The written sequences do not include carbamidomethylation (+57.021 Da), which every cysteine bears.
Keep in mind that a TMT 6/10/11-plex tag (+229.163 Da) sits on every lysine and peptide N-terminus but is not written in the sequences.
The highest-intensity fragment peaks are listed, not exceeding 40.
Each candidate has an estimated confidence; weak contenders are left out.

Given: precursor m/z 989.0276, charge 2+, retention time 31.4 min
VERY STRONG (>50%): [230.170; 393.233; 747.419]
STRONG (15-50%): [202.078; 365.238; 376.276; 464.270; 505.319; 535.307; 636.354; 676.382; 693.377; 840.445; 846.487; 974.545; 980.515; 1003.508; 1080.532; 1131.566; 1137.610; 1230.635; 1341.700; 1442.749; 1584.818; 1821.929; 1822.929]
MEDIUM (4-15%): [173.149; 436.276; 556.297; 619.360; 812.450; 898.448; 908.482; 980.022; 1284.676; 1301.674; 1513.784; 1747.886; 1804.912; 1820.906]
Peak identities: 376.276 (y1+), 505.319 (y2+), 619.360 (y3+), 676.382 (y4+), 747.419 (y5+), 846.487 (y6+), 974.545 (y7+), 1137.610 (y8+), 1284.676 (y9+), 1341.700 (y10+), 1442.749 (y11+), 1513.784 (y12+), 1584.818 (y13+), 393.233 (b1+), 464.270 (b2+), 535.307 (b3+), 636.354 (b4+), 693.377 (b5+), 840.445 (b6+), 1003.508 (b7+), 1131.566 (b8+), 1230.635 (b9+), 1301.674 (b10+), 365.238 (a1+), 436.276 (a2+), 812.450 (a6+), 980.022 (precursor-H2O++), 980.515 (precursor-NH3++), 230.170 (whole tag)
Interpretation: YAATGFYQVAGNEK
Confidence: almost certain, 99%
Also possible: -
Modified residues: only the fixed ones
Molecular formula: C85[13C]8H139N19[15N]2O26
Bond coverage: 13 of 13
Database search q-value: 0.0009
Source protein: Transporter (EU348_12580, A0A411DNV3)
Protein positions: 224-237

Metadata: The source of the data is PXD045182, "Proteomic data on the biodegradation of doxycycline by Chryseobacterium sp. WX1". Sample origin: Chryseobacterium sp. P567. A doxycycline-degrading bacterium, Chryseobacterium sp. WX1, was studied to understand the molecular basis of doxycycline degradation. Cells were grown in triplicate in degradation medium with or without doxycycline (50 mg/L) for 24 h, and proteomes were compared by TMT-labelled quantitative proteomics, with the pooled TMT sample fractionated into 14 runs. The sample: strain: WX1; material: cells; time: 24 h; medium: doxycycline degradation medium. Digestion was done with trypsin. Measured on Orbitrap Exploris 480 (HCD).